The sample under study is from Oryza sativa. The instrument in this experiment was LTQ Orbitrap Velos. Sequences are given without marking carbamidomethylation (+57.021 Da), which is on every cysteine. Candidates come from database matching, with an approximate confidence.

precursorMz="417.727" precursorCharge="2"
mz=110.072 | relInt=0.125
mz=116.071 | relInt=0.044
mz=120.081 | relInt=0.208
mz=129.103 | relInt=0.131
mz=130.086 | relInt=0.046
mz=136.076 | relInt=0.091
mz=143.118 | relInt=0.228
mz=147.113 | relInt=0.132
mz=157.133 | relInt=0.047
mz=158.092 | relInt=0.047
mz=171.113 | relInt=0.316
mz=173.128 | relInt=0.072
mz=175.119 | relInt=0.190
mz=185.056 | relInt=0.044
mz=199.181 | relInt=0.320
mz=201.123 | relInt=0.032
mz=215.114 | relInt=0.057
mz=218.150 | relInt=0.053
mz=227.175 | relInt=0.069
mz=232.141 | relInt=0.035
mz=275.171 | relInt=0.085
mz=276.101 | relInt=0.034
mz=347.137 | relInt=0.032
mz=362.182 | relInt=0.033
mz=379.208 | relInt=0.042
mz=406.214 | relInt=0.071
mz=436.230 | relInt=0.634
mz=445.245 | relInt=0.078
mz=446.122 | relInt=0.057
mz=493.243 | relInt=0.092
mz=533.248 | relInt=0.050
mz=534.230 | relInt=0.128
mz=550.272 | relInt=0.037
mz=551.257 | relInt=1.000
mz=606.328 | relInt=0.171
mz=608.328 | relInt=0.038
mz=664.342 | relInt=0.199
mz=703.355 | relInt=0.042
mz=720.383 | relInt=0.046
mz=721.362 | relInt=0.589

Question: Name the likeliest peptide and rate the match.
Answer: IGLDM[Oxidation]AAK [99%]

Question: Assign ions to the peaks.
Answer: y1-18 129.103 | y1-17 130.086 | a2 143.118 | y1 147.113 | b2 171.113 | y2-17 201.123 | y2 218.150 | y4 436.230 | y5-18 533.248 | y5-17 534.230 | y5 551.257 | y6 664.342 | y7-18 703.355 | y7 721.362

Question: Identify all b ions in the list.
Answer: b2.

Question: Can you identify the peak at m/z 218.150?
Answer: What appears at m/z 218.150 is y2, namely the last 2 residues (AK), charge 1+.